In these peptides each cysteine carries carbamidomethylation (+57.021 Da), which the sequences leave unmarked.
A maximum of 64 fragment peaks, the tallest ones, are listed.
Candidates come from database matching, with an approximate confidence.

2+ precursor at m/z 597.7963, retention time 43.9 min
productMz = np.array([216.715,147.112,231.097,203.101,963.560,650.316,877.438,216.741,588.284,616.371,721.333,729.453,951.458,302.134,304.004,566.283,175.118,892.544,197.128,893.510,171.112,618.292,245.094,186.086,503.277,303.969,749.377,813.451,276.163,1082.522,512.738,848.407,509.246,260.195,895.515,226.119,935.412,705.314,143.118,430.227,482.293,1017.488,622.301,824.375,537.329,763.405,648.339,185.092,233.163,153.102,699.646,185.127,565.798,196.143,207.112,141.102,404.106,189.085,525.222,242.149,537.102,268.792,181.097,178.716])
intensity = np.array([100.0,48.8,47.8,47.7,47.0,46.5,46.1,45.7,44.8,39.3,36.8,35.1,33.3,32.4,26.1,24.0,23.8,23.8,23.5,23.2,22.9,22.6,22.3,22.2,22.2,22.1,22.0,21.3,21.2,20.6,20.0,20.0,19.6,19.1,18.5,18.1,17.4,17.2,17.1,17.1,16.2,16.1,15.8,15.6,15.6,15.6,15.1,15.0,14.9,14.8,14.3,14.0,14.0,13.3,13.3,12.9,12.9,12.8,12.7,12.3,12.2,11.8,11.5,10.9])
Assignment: LGM[Oxidation]NLM[Oxidation]NELK (near certain)
Molecular formula: C49H87N13O17S2
Mass error: -0.3 ppm
Share of listed intensity explained: 21%
Bonds covered: 7 of 9
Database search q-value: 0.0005
Observed mass: 1193.578 Da
Fragment assignments:
ion	m/z
a2	143.118
y1	147.112
b2-H2O	153.102
b2	171.112
y2	260.195
y7-H2O++	430.227
y4	503.277
y8++	512.738
prec-CH4SO++	565.798
y5	650.316
y6	763.405
y7	877.438
b8	935.412

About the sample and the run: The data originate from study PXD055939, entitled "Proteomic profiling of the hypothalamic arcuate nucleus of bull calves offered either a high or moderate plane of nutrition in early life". Organism(s): Bos taurus. Sample conditions: material: hypothalamic arcuate nucleus. Proteolysis was carried out with trypsin. Peptides were fragmented with HCD and the spectra were recorded on Q Exactive HF.